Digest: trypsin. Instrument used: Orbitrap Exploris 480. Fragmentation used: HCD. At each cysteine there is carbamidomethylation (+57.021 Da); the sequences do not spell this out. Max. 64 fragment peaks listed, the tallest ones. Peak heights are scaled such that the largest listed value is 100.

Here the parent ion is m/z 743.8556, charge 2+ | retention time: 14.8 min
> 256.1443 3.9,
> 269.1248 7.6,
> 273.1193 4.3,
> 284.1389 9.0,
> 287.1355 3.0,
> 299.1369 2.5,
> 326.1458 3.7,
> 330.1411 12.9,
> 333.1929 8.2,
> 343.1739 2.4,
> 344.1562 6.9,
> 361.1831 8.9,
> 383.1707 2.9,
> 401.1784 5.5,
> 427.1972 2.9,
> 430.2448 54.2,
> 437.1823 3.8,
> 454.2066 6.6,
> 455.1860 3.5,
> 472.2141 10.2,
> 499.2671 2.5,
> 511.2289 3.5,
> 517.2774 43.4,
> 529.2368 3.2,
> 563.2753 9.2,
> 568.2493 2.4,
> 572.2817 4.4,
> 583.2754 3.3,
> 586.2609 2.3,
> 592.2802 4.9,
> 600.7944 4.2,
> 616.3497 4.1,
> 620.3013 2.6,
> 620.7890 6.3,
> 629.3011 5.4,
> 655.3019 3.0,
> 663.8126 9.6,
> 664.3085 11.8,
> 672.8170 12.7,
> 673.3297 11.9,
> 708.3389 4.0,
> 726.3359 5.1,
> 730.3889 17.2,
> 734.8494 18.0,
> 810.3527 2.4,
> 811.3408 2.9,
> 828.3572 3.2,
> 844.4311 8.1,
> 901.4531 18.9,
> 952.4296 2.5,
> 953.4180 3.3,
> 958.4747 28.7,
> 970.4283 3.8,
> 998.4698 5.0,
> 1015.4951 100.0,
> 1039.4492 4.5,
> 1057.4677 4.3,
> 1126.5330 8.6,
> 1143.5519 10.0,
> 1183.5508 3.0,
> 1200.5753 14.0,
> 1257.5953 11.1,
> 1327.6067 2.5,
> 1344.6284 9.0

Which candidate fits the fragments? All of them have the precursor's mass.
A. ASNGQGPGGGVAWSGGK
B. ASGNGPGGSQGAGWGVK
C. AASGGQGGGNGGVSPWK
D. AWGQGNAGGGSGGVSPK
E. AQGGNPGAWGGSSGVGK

C
For the b and y ions, the match counts are 3 for A, 2 for B, 25 for C, 1 for D and 2 for E.

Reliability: 99%
Annotated peaks: 1015.4951 -> y11, 430.2448 -> y3, 517.2774 -> y4, 958.4747 -> y10, 901.4531 -> y9, 734.8494 -> p-H2O++, 730.3889 -> y7, 1200.5753 -> y13, 330.1411 -> internal-SGGQ, 672.8170 -> y15++, 664.3085 -> y15-NH3++, 1257.5953 -> y14, 472.2141 -> b6, 1143.5519 -> y12, 663.8126 -> y15-H2O++, 563.2753 -> y12-H2O++, 1344.6284 -> y15, 284.1389 -> internal-PW, 1126.5330 -> y12-NH3, 333.1929 -> y2, 844.4311 -> y8, 269.1248 -> b4-H2O, 344.1562 -> b5, 454.2066 -> b6-H2O, 620.7890 -> y14-NH3++, 629.3011 -> y14++, 998.4698 -> y11-NH3, 592.2802 -> y13-NH3++, 1039.4492 -> b14-H2O, 572.2817 -> y12++, 1057.4677 -> b14, 273.1193 -> internal-ASGG, 600.7944 -> y13++, 616.3497 -> y5, 708.3389 -> y16++, 256.1443 -> internal-PW-CO, 970.4283 -> b13, 326.1458 -> b5-H2O, 455.1860 -> b6-NH3, 511.2289 -> b7-H2O, 529.2368 -> b7, 287.1355 -> b4, 1183.5508 -> y13-NH3, 620.3013 -> y14-H2O++, 952.4296 -> b13-H2O, 1327.6067 -> y15-NH3, 499.2671 -> y4-H2O, 568.2493 -> b8-H2O, 586.2609 -> b8